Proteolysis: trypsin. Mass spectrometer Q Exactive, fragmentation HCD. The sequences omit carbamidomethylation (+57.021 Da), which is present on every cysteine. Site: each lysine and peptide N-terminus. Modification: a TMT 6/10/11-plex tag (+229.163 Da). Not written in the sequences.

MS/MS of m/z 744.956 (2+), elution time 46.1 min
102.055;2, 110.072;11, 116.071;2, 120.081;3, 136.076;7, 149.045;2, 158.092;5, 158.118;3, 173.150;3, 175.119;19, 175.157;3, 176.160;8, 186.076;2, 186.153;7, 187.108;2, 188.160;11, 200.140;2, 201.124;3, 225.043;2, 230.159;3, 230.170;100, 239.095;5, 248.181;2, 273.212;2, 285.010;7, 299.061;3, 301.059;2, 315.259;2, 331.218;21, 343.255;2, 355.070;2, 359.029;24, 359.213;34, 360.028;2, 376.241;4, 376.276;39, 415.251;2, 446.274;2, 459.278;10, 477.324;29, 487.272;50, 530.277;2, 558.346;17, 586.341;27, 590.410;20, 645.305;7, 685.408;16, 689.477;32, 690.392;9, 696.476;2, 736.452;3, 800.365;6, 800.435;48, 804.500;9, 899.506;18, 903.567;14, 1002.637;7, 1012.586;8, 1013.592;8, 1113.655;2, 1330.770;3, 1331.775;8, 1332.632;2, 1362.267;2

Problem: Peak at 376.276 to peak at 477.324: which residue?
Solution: It works out to 101.048, which fits threonine (T) (residue mass 101.048).

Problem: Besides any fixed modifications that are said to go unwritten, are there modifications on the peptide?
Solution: The answer is no.

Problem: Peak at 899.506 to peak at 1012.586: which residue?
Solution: It works out to 113.080, which fits leucine or isoleucine (L/I) (residue mass 113.084).

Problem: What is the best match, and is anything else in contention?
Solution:
1. EQVVDVLTK (prob. 0.99)

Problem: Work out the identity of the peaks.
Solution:
ion	m/z
Imm-E	102.055
intact tag	230.170
a1	331.218
b1	359.213
y1	376.276
a2	459.278
y2	477.324
b2	487.272
a3	558.346
b3	586.341
y3	590.410
b4	685.408
y4	689.477
b5	800.435
y5	804.500
b6	899.506
y6	903.567
y7	1002.637
b7	1012.586
b7 isotope	1013.592

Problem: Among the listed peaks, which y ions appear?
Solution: y1, y2, y3, y4, y5, y6 and y7.

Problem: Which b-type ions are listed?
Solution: b1, b2, b3, b4, b5, b6 and b7.

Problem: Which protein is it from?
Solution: NAD-capped RNA hydrolase NUDT12 (Nudt12, Q9DCN1), residues 425 to 433.